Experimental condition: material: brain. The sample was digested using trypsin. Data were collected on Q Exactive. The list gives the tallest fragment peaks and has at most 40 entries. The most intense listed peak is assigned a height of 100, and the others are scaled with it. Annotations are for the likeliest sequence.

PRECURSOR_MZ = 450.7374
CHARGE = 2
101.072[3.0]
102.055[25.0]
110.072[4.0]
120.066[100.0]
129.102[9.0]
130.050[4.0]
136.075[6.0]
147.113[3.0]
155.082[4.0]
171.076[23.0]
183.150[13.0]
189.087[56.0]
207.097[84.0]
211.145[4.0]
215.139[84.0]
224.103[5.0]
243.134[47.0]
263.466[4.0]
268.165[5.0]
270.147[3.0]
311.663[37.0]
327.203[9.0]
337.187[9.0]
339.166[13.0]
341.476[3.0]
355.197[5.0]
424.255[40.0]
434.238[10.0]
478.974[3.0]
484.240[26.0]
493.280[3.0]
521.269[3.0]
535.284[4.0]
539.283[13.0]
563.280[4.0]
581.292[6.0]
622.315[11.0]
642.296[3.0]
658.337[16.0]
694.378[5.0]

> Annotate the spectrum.
y1 +T (120.066), y2 +S (207.097), y7 (658.337), b2 +LE (243.134), b5 +PSG (484.240), b6 +P (581.292), b7 +I (694.378), y1-H2O (102.055), y2-H2O (189.087), b6-H2O (563.280), a2 (215.139), internal-GP (155.082), internal-PI-CO (183.150), internal-PI (211.145), internal-GPI (268.165), internal-PSGP (339.166), internal-SGPI (355.197), internal-PSGPIS (539.283)

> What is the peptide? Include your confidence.
  LEPSGPIST	high, 98%

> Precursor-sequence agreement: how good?
Calculated m/z 450.7373 implies an error of +0.3 ppm.

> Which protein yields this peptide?
Immunoglobulin heavy constant gamma 2B (Ighg2b, P01867), residues 96 to 104 (other genes whose proteins hold it: 2).